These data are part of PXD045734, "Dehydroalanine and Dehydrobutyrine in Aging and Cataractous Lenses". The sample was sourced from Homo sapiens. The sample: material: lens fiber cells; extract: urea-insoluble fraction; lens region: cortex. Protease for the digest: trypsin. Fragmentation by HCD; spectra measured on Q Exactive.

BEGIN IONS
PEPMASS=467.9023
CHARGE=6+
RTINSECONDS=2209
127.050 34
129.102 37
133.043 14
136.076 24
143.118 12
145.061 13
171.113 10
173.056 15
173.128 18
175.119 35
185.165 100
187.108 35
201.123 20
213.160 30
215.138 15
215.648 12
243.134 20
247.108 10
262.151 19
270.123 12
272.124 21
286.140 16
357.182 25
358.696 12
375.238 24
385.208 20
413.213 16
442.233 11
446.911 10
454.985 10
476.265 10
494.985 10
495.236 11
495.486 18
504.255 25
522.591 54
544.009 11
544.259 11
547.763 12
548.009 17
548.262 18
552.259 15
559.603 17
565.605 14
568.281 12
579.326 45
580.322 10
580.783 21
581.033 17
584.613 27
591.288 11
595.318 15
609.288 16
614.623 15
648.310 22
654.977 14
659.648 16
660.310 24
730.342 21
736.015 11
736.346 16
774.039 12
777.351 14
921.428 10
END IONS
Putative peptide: VLGDVIEVH[Oxidation]GKHEERQDEHGFISR, probability 15%; VLGDVIEVHGKH[Oxidation]EERQDEHGFISR, probability 15%; other, probability 70%
Observed mass: 2801.370 Da
Annotation (first sequence): 175.119: y1, 185.165: a2, 213.160: b2, 262.151: y2, 272.124: int(GDV), 286.140: int(LGD), 358.696: y6(2+), 375.238: y3, 385.208: b4, 579.326: y5, 736.015: y18(3+), 736.346: y18(3+) iso1